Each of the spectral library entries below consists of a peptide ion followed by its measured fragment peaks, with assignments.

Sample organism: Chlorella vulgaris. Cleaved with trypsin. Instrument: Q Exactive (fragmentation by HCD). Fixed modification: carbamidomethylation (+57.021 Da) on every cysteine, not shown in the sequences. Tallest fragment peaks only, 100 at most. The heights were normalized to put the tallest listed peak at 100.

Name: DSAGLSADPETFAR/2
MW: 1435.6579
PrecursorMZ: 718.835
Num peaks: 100
101.07 15
102.06 9 imm(E)
110.39 5
120.08 21 imm(F)
129.10 36
130.09 11
136.08 21
141.07 7
141.10 4
143.12 18
147.11 25
155.08 9
157.13 7
158.09 4 y1-NH3
159.08 12
169.13 7
171.11 11
175.07 7 a2
175.12 39 y1
183.11 7
185.06 19 b2-H2O
185.13 9
187.14 22
197.13 11
199.11 7
200.14 15
201.12 15
203.07 14 b2
212.10 12
214.08 7
215.14 19
216.10 13 internal-SAG
218.15 34
228.13 20
229.12 7
240.10 4
240.13 6 internal-GLS-H2O
244.09 12
249.16 9
251.07 20
256.09 27 b3-H2O
258.15 4 internal-GLS
274.10 17 b3
283.18 7
308.12 8
311.17 55
313.11 11 b4-H2O
316.15 16
324.16 7
329.18 27 internal-SAGL
331.12 46 b4
331.23 12
339.17 4
344.14 49
358.16 6
396.26 7
398.20 9
416.21 8 a5
424.26 4
426.20 10 b5-H2O
444.21 12 b5
444.32 6
457.23 19
482.31 16
494.27 12 y4
526.29 4
547.23 15
556.23 10
565.24 18
571.25 9
580.78 9
590.30 13
627.19 10
637.25 20
638.27 16
638.34 14
638.75 9
664.30 13
674.37 27
701.24 12
701.37 15
702.36 7 y6-H2O
710.27 4
713.39 11
777.39 14
810.40 10
835.38 15 y7
842.43 10
843.42 8
906.43 31 y8
908.44 6
929.47 44
993.46 100 y9
1042.55 14
1043.54 8
1106.54 22 y10
1108.54 7
1138.54 7
1163.57 14 y11
1207.58 7
Certainty: secure